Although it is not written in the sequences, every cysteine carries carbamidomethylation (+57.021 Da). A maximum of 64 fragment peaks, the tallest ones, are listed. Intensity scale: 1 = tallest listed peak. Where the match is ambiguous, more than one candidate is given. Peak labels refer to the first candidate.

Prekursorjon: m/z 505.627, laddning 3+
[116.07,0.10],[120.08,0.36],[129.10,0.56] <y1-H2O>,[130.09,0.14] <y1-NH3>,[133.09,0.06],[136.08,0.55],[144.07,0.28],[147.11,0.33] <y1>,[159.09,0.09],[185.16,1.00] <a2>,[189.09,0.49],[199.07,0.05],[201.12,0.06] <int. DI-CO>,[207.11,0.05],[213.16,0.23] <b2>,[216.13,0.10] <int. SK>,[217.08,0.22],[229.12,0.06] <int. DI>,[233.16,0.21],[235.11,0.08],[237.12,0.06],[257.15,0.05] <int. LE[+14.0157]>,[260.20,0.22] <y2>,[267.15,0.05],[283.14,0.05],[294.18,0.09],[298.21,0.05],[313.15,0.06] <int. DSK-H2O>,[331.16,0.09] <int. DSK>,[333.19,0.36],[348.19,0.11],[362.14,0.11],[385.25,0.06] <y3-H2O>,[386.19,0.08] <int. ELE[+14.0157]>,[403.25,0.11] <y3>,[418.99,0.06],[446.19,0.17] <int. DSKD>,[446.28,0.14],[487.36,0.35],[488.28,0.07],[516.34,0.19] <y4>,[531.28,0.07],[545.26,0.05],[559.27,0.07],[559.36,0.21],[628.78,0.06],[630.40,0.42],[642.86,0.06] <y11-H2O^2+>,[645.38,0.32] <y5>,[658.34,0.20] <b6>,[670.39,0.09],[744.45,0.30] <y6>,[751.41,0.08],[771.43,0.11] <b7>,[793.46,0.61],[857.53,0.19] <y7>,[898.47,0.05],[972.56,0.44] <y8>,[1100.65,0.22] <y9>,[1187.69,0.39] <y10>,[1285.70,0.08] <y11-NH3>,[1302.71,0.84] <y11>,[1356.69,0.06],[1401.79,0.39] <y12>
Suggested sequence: LVDSKDIVELE[+14.0157]LK
Assignment confidence: fairly high, 90%
Mods: methylation on E11; Calculated monoisotopic mass: 1513.8603 Da; Cleavages seen: 12 of 12; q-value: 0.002

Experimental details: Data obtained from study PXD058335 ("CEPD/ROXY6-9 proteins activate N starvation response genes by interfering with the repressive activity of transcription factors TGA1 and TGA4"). The sample derives from Arabidopsis thaliana. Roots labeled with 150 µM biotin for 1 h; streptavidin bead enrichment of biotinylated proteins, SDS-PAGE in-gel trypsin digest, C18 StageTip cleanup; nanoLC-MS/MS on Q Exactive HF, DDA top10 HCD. Conditions of this sample: strain: Col-0; material: root; treatment: biotin 150 µM, 1 h; extract: streptavidin pull-down of biotinylated proteins. The digest was prepared with trypsin. For these measurements the instrument was Q Exactive HF. Fragment peaks have been charge-reduced to 1+ wherever their charge could be determined.